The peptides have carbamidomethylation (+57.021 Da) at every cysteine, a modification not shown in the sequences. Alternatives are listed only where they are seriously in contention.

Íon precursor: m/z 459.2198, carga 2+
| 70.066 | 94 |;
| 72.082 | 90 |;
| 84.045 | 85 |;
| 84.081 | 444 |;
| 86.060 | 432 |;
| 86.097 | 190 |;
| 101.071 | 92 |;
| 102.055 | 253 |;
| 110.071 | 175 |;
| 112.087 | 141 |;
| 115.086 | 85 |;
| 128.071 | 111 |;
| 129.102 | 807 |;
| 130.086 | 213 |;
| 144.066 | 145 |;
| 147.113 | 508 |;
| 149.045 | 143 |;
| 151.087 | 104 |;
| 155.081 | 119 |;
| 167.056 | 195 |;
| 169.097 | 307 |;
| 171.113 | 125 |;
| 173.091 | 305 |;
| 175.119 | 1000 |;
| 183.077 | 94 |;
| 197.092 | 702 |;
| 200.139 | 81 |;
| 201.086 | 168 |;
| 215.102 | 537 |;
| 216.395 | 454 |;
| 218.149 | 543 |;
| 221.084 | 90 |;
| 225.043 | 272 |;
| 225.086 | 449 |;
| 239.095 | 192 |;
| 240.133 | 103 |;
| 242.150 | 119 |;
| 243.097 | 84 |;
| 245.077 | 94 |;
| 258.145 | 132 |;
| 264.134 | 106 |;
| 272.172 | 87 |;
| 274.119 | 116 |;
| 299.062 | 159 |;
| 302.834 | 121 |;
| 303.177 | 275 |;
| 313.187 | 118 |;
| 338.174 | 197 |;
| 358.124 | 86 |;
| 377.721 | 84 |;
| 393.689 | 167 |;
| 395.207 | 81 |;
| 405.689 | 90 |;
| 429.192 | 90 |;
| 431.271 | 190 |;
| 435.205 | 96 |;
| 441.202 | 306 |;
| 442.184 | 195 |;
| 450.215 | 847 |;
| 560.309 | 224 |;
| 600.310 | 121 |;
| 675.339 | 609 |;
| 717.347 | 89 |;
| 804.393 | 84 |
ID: (ac)-AEDEKQR (85%)
Chemical formula: C36H60N12O16 | Precursor error: +0.0 ppm | Intensity explained: 42% | Bond coverage: 6 of 6 | Observed mass: 916.425 Da | Stretches of unproven order: none
Fragment ions: y1 175.119, prec-H2O²⁺ 450.215, y5 675.339, a2 215.102, b2-H2O 225.086, immonium K-NH3 84.081, a1 86.060, y2 303.177, immonium E 102.055, y4 560.309, y5²⁺ 338.174, y3 431.271, y6-H2O²⁺ 393.689, immonium R-NH3 112.087, immonium Q 101.071, b3 358.124, immonium E-H2O 84.045, y6 804.393, b2 243.097

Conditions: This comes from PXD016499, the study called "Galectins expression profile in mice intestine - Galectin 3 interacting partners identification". organism=Mus musculus. Experimental condition: strain: C57BL/6; material: jejunum enterocytes. The proteins had been digested by trypsin. The fragments were produced by HCD.